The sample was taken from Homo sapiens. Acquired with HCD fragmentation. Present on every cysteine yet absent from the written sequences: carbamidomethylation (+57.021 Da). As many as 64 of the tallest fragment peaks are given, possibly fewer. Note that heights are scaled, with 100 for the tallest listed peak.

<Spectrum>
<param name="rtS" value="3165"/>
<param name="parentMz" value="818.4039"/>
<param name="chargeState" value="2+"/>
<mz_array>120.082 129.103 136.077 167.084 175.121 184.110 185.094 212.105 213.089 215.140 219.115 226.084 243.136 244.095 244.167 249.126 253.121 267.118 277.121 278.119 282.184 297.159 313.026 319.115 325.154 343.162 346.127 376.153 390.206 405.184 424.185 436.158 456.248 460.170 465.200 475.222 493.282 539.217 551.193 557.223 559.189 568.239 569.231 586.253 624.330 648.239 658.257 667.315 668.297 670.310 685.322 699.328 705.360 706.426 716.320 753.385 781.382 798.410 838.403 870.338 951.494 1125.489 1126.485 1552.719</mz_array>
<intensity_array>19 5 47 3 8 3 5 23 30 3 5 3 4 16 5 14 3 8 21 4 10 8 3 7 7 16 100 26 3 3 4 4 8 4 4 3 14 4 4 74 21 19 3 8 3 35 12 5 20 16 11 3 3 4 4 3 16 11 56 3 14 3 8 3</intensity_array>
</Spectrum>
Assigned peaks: 346.127 (y3), 557.223 (y5), 838.403 (y8), 213.089 (int. PD), 212.105 (int. PN), 668.297 (b6-NH3), 568.239 (b5-H2O), 343.162 (b3), 670.310 (y6), 244.095 (b2), 781.382 (b7-NH3), 951.494 (y9), 493.282 (int. PALPN), 798.410 (b7), 685.322 (b6), 282.184 (int. LPA), 586.253 (b5), 456.248 (int. QDVL), 325.154 (b3-H2O), 667.315 (b6-H2O), 185.094 (int. PD-CO), 539.217 (y5-H2O), 460.170 (y4), 424.185 (int. PNPD), 184.110 (int. PN-CO), 569.231 (b5-NH3), 226.084 (b2-H2O)
Peptide call: ENVQDVLPALPNPDD
Probability correct: 99%
PTMs: none; Formula: C70H110N18O27; Precursor error: +8.8 ppm; Share of listed intensity explained: 61%; Neutral mass: 1634.793 Da; Order taken from the database: E1-N2, Q4-D5, P8-A9, P13-D15